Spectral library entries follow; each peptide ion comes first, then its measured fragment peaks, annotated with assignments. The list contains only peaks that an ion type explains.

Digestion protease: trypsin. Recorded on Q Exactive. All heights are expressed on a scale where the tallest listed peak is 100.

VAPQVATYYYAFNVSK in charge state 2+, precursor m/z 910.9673
101.072/32 [imm. Q]
120.081/25 [imm. F]
129.103/19 [y1-H2O]
130.087/11 [y1-NH3]
136.076/44 [imm. Y]
143.118/14 [a2]
147.113/19 [y1]
171.113/10 [b2]
216.135/11 [y2-H2O]
234.145/46 [y2]
297.157/13 [int APQ]
315.203/31 [y3-H2O]
325.188/100 [int PQV]
333.157/10 [int AFN]
333.215/15 [y3]
361.189/6 [int FNV]
368.231/12 [a4]
379.199/8 [b4-NH3]
396.225/44 [b4]
398.172/14 [int YYA]
428.181/10 [int TYY]
430.231/7 [y4-NH3]
432.226/7 [int AFNV]
447.257/38 [y4]
490.200/7 [int YYY]
499.221/9 [int ATYY]
561.234/6 [int YYYA]
594.328/29 [y5]
665.366/37 [y6]
828.428/31 [y7]
991.493/29 [y8]
1154.550/22 [y9]
1255.604/23 [y10]
1326.649/23 [y11]
1425.697/20 [y12]
ID confidence: confident, 99%

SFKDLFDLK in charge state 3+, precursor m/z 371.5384
101.107/2 [imm. K]
120.081/100 [imm. F]
129.103/60 [y1-H2O]
130.087/29 [y1-NH3]
147.113/37 [y1]
201.124/20 [int DL-CO]
207.113/32 [a2]
217.099/1 [b2-H2O]
229.119/6 [int DL]
235.109/4 [b2]
242.187/4 [y2-H2O]
243.171/1 [y2-NH3]
244.130/5 [int KD]
260.197/31 [y2]
263.103/4 [int FD]
345.193/1 [b3-H2O]
357.213/4 [y3-H2O]
363.202/1 [b3]
375.226/13 [y3]
376.189/4 [int DLF]
391.199/5 [int FKD]
460.221/4 [b4-H2O]
478.231/14 [b4]
491.217/3 [int DLFD]
504.285/1 [y4-H2O]
522.294/5 [y4]
563.322/6 [a5]
591.315/3 [b5]
750.403/5 [y6]
ID confidence: confident, 99%

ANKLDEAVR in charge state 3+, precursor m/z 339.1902
102.055/53 [imm. E]
158.093/30 [a2]
175.119/100 [y1]
257.161/27 [y2-NH3]
274.187/29 [y2]
345.225/92 [y3]
456.251/22 [y4-H2O]
474.267/73 [y4]
589.292/81 [y5]
702.375/98 [y6]
ID confidence: confident, 99%

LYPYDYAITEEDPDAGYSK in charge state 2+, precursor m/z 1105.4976
129.103/10 [y1-H2O]
130.087/3 [y1-NH3]
136.076/52 [imm. Y]
147.113/7 [y1]
207.112/3 [int YA-CO]
213.087/7 [int DP]
216.135/2 [y2-H2O]
231.098/3 [int TE]
233.129/39 [int YP-CO]
234.148/17 [y2]
235.107/4 [int YA]
249.160/19 [a2]
251.103/2 [int YS]
261.124/17 [int YP]
277.155/7 [b2]
279.099/8 [int YD]
284.124/7 [int PDA]
341.147/6 [int PDAG]
350.135/7 [int DYA]
376.151/100 [int PYD]
397.210/9 [y3]
442.160/2 [int YDY]
454.232/16 [y4]
475.166/3 [int TEED]
504.208/5 [int PDAGY]
525.269/35 [y5]
539.215/22 [int YPYD]
591.241/3 [int PDAGYS]
610.252/29 [int PYDYA]
640.294/4 [y6]
719.336/5 [y7-H2O]
723.333/5 [int PYDYAI]
737.348/99 [y7]
852.373/11 [y8]
981.411/8 [y9]
1092.439/3 [y10-H2O]
1110.459/8 [y10]
1211.506/27 [y11]
1324.585/16 [y12]
1395.620/8 [y13]
1558.703/2 [y14]
ID confidence: confident, 99%

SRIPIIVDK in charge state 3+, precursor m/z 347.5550
101.108/2 [imm. K]
129.103/28 [y1-H2O]
130.087/24 [y1-NH3]
147.113/35 [y1]
179.116/1 [b3++]
183.149/7 [int IP-CO]
185.166/12 [int IV-CO]
187.108/2 [int VD-CO]
199.181/2 [int II-CO]
211.145/1 [int IP]
213.160/3 [int IV]
215.104/2 [int VD]
227.115/34 [b2-NH3]
227.176/1 [int II]
244.141/67 [b2]
245.114/5 [y2-NH3]
262.141/58 [y2]
328.188/2 [int IVD]
329.231/25 [a3]
357.225/100 [b3]
361.209/23 [y3]
426.284/6 [a4]
454.277/8 [b4]
474.294/16 [y4]
539.368/41 [a5]
567.362/21 [b5]
ID confidence: confident, 99%